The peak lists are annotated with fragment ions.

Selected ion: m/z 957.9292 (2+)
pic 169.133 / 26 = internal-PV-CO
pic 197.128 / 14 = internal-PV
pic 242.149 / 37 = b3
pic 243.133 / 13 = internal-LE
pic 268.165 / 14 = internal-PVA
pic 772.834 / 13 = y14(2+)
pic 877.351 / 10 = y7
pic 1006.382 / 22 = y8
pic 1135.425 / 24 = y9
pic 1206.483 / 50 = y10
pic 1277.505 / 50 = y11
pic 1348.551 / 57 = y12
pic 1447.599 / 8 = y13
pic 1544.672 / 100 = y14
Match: GALEPVAAAEEDEEEEAR
Probability correct: 99%
Lower-ranked matches: nothing close
Monoisotopic mass: 1913.8490 Da
Matched intensity: 100%
Bond coverage: 9 of 17
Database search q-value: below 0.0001
Source protein: RAP domain-containing protein (CHLRE_10g420150v5, A0A2K3D940)
Location: 587-604
Observed mass: 1913.844 Da
Residues the ladder does not order: G1-L3, D12-R18

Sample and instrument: Derived from Chlamydomonas reinhardtii. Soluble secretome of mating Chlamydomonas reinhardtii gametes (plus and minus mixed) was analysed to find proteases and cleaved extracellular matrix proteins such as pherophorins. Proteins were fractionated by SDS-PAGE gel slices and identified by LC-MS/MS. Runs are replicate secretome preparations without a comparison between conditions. The sample: material: soluble secretome of mating gametes; extract: SDS-PAGE gel slice, tryptic digest. Peptides were generated by digestion with trypsin. Acquisition was done on Orbitrap Fusion.